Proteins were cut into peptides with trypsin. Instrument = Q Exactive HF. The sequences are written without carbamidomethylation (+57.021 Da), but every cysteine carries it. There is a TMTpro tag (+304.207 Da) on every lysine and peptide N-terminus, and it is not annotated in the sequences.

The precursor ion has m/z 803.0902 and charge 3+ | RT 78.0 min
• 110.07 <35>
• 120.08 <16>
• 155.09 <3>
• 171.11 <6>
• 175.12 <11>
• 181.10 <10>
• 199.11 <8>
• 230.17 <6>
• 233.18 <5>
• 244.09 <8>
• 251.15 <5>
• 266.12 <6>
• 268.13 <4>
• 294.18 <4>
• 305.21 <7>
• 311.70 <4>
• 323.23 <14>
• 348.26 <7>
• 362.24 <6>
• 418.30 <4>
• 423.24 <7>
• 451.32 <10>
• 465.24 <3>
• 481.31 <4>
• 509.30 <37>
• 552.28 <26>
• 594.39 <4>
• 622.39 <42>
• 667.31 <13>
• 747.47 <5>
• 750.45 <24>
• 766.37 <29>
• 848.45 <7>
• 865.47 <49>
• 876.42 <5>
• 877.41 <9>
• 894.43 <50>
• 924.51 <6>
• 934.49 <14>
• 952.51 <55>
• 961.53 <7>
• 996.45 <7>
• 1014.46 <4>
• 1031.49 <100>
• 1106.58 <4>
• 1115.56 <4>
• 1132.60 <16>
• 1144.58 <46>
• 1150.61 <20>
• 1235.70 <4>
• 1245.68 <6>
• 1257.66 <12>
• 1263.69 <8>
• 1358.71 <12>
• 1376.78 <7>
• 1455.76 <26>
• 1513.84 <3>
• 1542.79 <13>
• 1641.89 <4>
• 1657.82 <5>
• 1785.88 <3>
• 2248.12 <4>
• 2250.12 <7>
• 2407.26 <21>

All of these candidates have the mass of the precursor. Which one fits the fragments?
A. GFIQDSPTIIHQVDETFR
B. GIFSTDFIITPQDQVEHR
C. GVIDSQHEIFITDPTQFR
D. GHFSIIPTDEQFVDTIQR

A fits best.

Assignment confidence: 99%
Assigned peaks: y8 at 1031.49, b6 at 952.51, y7 at 894.43, b5 at 865.47, y9 at 1144.58, b3 at 622.39, b2 at 509.30, imm H at 110.07, y6 at 766.37, y4 at 552.28, y12 at 1455.76, b4 at 750.45, prec at 2407.26, b8 at 1150.61, b8-H2O at 1132.60, imm F at 120.08, b6-H2O at 934.49, y13 at 1542.79, y5 at 667.31, y10 at 1257.66, y11 at 1358.71, y1 at 175.12, internal-PT-H2O at 181.10, y7-NH3 at 877.41, internal-PT at 199.11, b9 at 1263.69, internal-QD at 244.09, tag ion at 305.21, y3 at 423.24, b10 at 1376.78, b5-NH3 at 848.45, internal-PT-CO at 171.11, internal-HQ at 266.12, b9-H2O at 1245.68, a6 at 924.51, b1 at 362.24, y14 at 1657.82, y7-H2O at 876.42, internal-IH at 251.15, y4-NH3++ at 268.13, a3 at 594.39, a2 at 481.31, a9 at 1235.70, y8-NH3 at 1014.46, b12 at 1641.89, b11 at 1513.84, y15 at 1785.88